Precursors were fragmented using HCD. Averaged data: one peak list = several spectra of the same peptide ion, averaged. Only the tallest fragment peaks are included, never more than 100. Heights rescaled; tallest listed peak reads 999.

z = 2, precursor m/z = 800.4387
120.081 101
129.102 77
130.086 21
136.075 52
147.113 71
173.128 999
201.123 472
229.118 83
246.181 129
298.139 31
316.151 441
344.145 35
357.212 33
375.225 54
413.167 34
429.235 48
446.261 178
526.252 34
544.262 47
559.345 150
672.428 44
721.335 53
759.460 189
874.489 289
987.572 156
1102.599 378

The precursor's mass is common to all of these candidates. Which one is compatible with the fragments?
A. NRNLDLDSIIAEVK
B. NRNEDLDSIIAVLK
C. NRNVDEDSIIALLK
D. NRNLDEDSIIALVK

A, which is NRNLDLDSIIAEVK. The counts of b and y ions that match are 10 for A, 1 for B, 1 for C and 4 for D.

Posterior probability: 99%
Peak assignments: 147.11: y1, 246.18: y2, 375.23: y3, 446.26: y4, 559.35: y5, 672.43: y6, 759.46: y7, 874.49: y8, 987.57: y9, 1102.60: y10, 129.10: y1-H2O, 130.09: y1-NH3, 357.21: y3-H2O, 429.24: y4-NH3, 173.13: int SI-CO, 201.12: int SI, 229.12: int LD, 298.14: int LDS-H2O, 316.15: int LDS, 344.15: int DLD